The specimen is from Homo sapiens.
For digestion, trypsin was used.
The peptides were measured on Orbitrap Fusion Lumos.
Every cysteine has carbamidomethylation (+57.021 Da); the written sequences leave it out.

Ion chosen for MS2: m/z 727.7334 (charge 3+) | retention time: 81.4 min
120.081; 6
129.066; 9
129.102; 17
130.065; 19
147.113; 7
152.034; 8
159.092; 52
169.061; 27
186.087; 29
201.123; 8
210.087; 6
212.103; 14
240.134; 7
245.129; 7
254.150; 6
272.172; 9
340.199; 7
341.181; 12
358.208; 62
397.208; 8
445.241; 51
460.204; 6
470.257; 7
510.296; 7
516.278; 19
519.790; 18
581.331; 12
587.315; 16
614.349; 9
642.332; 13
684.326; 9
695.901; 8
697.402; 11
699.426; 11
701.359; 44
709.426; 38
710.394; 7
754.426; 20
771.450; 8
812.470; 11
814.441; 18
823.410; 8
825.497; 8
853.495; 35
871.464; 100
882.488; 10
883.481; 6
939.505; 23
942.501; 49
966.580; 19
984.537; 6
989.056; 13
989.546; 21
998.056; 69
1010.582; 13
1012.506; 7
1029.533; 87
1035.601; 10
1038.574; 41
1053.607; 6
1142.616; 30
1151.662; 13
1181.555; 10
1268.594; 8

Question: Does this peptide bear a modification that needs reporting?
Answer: Yes. Reportable: acetylation on K5.

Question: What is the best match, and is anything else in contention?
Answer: GQPSK[Acetyl]PFVGVLSAGINAASPNK [0.90]

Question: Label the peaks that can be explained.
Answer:
871.464	y9
1029.533	y11
358.208	y3
445.241	y4
942.501	y10
701.359	y7
1142.616	y12
186.087	b2
169.061	b2-NH3
989.546	y20-H2O 2+
516.278	y5
814.441	y8
129.102	y1-H2O
587.315	y6
212.103	internal-PN
341.181	y3-NH3
684.326	y7-NH3
129.066	internal-AG
201.123	internal-LS
147.113	y1
245.129	internal-PF
1012.506	y11-NH3
340.199	y3-H2O
120.081	Imm-F

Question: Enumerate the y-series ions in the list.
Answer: y1, y3, y4, y5, y6, y7, y8, y9, y10, y11 and y12.